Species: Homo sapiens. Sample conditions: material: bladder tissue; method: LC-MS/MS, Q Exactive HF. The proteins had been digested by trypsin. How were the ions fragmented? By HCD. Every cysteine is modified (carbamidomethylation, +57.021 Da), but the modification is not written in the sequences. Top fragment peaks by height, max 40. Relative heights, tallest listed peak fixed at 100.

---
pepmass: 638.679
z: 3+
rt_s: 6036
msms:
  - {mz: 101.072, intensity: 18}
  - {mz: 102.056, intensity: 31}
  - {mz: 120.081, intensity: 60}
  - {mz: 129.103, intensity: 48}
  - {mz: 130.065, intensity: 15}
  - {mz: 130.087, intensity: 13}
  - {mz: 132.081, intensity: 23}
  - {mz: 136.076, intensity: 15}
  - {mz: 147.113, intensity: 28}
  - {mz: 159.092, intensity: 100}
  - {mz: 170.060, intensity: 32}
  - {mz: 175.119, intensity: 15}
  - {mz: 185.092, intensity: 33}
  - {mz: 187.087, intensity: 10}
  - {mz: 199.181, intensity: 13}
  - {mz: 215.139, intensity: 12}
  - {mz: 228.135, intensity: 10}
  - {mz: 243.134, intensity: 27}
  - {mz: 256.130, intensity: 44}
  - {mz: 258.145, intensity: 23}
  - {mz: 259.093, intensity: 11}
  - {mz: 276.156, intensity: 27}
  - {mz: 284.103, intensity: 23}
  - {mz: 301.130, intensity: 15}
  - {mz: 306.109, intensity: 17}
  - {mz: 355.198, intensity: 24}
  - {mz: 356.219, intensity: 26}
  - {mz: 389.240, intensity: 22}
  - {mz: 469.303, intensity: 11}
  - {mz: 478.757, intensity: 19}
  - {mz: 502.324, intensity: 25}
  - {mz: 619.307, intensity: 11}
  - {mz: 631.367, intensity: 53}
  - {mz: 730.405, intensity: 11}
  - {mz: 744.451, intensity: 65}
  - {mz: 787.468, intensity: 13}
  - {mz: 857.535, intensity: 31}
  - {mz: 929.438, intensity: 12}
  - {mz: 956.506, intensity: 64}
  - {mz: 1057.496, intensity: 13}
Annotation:
147.11,y1
276.16,y2
389.24,y3
502.32,y4
631.37,y5
744.45,y6
857.54,y7
301.13,b2
929.44,b7
1057.50,b8
129.10,y1-H2O
130.09,y1-NH3
258.15,y2-H2O
284.10,b2-NH3
215.14,internal-IE-CO
228.14,internal-NL
243.13,internal-IE
259.09,internal-EE
356.22,internal-LIE
469.30,internal-LIEL
101.07,Q immonium
102.06,E immonium
159.09,W immonium
Proposed peptide: WNLKEEEQLIELIEK
Probability: 0.99
Could also be: none in contention
Calculated monoisotopic mass: 1913.0146 Da
Backbone bonds with an ion: 9 of 14
Protein match: snRNA-activating protein complex subunit 4 (SNAPC4, Q5SXM2)
Species: Homo sapiens
Precursor neutral mass: 1913.015 Da